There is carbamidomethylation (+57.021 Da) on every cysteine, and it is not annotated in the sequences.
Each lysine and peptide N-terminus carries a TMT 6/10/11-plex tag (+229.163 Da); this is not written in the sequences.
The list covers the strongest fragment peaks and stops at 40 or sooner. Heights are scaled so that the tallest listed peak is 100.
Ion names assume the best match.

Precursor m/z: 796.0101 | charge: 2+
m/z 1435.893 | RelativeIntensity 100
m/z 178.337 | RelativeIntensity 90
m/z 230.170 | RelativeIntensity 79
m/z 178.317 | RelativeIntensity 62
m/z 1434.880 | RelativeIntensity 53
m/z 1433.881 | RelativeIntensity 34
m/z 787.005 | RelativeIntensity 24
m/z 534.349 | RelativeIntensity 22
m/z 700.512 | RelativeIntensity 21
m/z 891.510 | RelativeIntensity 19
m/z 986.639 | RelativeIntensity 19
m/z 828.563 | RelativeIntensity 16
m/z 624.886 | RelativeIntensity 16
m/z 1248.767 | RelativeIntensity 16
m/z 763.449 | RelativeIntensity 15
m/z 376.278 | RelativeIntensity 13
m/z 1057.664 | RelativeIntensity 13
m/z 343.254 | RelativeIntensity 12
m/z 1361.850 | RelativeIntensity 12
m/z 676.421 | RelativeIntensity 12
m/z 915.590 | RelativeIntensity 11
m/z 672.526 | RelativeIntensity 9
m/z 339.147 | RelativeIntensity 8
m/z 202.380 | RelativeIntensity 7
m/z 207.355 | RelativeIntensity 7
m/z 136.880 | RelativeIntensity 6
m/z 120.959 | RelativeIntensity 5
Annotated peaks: y1 +K at 376.28, y3 +GT at 534.35, y5 +AA at 676.42, y6 +S at 763.45, y7 +Q at 891.51, y8 +K at 1248.77, y8^2 at 624.89, b1 +I at 343.25, b2 +K at 700.51, b3 +Q at 828.56, b5 +SA at 986.64, b6 +A at 1057.66, precursor-18^2 at 787.01, whole tag at 230.17
Candidates:
#1 IKQSAAGTK [confident]
Mods: only the fixed ones; Molecular formula: C62[13C]12H130N15[15N]3O19; Protein: ATP-dependent 6-phosphofructokinase, muscle type (PFKM, P08237); Location: 556-564; Taxon: Homo sapiens; Measured neutral mass: 1590.006 Da

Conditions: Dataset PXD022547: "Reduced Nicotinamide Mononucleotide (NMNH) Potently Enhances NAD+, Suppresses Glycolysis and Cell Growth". The origin of the sample is Homo sapiens. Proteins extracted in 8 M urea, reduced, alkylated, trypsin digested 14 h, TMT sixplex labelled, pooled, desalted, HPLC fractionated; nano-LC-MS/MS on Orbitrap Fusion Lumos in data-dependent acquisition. Sample conditions: material: cultured cells. The digest was prepared with trypsin. Data were collected with HCD fragmentation on Orbitrap Fusion Lumos.